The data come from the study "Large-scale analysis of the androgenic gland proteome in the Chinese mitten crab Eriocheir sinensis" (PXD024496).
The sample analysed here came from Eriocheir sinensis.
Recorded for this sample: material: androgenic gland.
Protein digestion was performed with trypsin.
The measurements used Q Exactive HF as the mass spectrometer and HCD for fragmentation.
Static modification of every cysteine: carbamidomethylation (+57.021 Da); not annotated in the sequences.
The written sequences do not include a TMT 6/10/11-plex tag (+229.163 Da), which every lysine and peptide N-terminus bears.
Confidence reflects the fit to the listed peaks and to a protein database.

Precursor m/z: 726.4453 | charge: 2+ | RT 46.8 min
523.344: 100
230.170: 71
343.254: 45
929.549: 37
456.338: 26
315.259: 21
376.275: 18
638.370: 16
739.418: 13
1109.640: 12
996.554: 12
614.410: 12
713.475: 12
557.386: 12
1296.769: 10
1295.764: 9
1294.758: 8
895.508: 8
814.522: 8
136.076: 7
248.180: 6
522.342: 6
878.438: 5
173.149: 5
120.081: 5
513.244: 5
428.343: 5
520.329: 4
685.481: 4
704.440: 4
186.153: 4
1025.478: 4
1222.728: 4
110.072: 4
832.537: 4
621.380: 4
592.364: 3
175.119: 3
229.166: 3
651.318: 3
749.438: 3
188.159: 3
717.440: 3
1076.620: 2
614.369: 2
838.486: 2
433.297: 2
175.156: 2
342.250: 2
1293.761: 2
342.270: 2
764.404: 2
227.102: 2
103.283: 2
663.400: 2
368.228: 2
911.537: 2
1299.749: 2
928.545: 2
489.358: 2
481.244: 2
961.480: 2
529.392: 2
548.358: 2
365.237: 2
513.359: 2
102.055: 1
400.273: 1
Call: IITGVTN(deam)FK
P(correct): 99%
Alternatives: none
PTMs: deamidation on N7
Formula: C62[13C]8H116N12[15N]2O18
Calculated monoisotopic mass: 1450.8801 Da
Intensity explained: 75%
Cleavages seen: 8 of 8
Protein match: Hemocyanin subunit 6 (K4EJG5)
Observed mass: 1450.876 Da
Assignments: [(120.081, "imm. F"), (230.170, "whole tag"), (315.259, "a1"), (343.254, "b1"), (376.275, "y1"), (428.343, "a2"), (456.338, "b2"), (523.344, "y2"), (529.392, "a3"), (557.386, "b3"), (614.410, "b4"), (638.370, "y3"), (685.481, "a5"), (713.475, "b5"), (717.440, "p-H2O^2"), (739.418, "y4"), (814.522, "b6"), (838.486, "y5"), (895.508, "y6"), (911.537, "b7-H2O"), (929.549, "b7"), (996.554, "y7"), (1076.620, "b8"), (1109.640, "y8")]